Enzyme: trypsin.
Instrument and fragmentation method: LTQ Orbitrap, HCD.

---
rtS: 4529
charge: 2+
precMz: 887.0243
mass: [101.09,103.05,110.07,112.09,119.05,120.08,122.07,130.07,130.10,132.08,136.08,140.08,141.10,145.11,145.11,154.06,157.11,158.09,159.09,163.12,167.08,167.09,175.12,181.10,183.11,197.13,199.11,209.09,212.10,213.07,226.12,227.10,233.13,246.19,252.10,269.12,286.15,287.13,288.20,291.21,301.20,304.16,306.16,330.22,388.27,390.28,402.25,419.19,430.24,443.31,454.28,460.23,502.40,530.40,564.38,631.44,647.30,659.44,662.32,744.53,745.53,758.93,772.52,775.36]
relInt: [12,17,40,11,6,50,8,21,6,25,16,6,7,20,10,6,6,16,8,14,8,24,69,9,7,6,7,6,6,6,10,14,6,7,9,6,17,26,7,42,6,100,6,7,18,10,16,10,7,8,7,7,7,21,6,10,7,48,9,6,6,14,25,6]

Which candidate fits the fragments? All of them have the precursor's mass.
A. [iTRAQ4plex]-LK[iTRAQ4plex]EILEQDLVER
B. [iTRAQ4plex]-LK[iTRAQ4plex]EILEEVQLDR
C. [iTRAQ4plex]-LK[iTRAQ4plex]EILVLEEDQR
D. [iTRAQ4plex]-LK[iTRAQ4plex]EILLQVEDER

The peptide is [iTRAQ4plex]-LK[iTRAQ4plex]EILLQVEDER (D). Number of matched b and y ions: 5 for A, 4 for B, 4 for C and 8 for D.

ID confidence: near certain
Peak identities:
112.09,R-17 immonium
145.11,cleaved tag
157.11,y(1)-18
158.09,y(1)-17
175.12,y(1)
286.15,y(2)-18
287.13,y(2)-17
304.16,y(2)
419.19,y(3)
502.40,a(2)
530.40,b(2)
631.44,a(3)
647.30,y(5)
659.44,b(3)
772.52,b(4)
775.36,y(6)